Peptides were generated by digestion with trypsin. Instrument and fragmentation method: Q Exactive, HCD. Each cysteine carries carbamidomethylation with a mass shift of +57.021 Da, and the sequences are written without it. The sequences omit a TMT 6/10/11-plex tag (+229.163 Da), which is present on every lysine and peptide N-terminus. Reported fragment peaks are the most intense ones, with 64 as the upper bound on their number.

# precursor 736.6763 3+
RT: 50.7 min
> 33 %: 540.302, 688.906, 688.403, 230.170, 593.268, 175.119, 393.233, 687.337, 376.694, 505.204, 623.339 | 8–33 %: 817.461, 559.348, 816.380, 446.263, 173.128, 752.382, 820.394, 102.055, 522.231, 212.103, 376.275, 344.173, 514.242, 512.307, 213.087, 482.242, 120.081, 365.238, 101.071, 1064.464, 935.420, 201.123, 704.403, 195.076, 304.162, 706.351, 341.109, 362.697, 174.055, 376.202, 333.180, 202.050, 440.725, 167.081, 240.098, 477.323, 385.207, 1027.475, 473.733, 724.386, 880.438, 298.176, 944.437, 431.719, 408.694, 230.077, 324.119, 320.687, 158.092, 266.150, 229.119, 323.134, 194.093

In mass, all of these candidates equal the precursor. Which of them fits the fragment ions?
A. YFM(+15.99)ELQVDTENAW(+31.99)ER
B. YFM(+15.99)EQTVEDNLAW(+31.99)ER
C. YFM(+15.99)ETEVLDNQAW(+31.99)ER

B: YFM(+15.99)EQTVEDNLAW(+31.99)ER. How many b and y ions does each candidate match? 8 for A, 13 for B and 8 for C.

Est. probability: 90%
Matched peaks:
imm Q	101.071
imm E	102.055
imm F	120.081
y1-NH3	158.092
y1	175.119
cleaved tag	230.170
y2	304.162
a1	365.238
b1	393.233
y3-NH3	505.204
a2	512.307
y3	522.231
b2	540.302
y4	593.268
b3-CH4SO	623.339
b3	687.337
y5	706.351
b4-CH4SO	752.382
b4	816.380
y6	820.394
b5-CH4SO	880.438
y7	935.420
b5	944.437
b6-H2O	1027.475
y8	1064.464